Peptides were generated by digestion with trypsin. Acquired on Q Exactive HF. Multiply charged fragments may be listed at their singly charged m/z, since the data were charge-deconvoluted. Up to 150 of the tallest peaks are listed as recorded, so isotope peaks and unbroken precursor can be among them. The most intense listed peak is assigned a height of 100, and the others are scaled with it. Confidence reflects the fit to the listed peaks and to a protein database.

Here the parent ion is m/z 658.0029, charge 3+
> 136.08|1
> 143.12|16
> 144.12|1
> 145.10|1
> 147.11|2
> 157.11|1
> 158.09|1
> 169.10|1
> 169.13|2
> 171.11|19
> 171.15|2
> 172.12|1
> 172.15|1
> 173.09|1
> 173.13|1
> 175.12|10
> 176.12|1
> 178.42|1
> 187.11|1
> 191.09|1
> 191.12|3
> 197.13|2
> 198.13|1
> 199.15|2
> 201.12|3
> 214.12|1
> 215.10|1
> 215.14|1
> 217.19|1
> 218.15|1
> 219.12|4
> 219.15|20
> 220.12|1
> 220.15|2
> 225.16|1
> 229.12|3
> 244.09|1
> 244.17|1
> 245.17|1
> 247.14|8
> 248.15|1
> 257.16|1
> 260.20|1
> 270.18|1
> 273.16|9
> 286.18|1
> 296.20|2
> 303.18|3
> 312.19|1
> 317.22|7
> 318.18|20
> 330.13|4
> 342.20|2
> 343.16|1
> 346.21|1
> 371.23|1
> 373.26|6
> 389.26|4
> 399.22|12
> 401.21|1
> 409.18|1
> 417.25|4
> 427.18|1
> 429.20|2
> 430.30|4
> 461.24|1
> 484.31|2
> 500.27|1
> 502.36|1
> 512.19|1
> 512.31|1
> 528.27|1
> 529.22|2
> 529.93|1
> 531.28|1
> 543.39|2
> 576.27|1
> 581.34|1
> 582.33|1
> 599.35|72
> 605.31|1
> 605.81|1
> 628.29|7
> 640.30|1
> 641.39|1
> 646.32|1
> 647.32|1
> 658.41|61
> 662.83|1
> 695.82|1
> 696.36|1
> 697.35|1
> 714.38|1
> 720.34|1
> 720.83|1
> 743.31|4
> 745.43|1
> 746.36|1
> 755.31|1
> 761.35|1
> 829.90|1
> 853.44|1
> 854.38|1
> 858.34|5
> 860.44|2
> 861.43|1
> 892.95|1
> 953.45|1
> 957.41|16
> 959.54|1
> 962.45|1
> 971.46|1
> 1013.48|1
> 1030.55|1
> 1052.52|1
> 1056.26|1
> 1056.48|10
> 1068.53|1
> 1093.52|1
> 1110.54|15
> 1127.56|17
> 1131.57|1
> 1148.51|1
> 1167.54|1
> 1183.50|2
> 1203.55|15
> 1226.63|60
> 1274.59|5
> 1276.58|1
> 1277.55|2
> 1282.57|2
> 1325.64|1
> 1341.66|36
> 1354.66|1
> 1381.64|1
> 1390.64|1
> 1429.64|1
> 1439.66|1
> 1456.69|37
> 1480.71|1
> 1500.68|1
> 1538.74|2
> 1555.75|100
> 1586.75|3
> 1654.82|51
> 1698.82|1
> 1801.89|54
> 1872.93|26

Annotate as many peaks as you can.
175.12,y1
373.26,y3
599.35,y5
714.38,y6
1127.56,y9
1226.63,y10
1341.66,y11
1456.69,y12
1555.75,y13
1654.82,y14
1801.89,y15
1872.93,y16
171.11,b2
318.18,b3
417.25,b4
1698.82,b15
157.11,y1-H2O
158.09,y1-NH3
257.16,y2-NH3
581.34,y5-H2O
582.33,y5-NH3
697.35,y6-NH3
1013.48,y8-NH3
1110.54,y9-NH3
605.31,y10-NH3++
1439.66,y12-NH3
720.34,y12-NH3++
1538.74,y13-NH3
143.12,a2
389.26,a4
169.13,internal VP-CO
171.15,internal VV-CO
187.11,internal VD-CO
197.13,internal VP
199.15,internal VV
201.12,internal EV-CO
215.10,internal VD
219.15,internal FV-CO
229.12,internal EV
247.14,internal FV
330.13,internal VDD
346.21,internal FVV
427.18,internal DDVP
429.20,internal VVDD
461.24,internal FVVD
529.22,internal PC[+57.0215]RD
755.31,internal PC[+57.0215]RDPE
144.12,a2 isotope
172.12,b2 isotope
172.15,internal VV-CO isotope
176.12,y1 isotope
198.13,internal VP isotope
220.15,internal FV-CO isotope
248.15,internal FV isotope
605.81,y10-NH3++ isotope

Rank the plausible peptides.
VAFVVDDVPC[+57.0215]RDPEVVR - 0.99

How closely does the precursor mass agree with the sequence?
Theory gives m/z 658.0034; the error is then -0.8 ppm.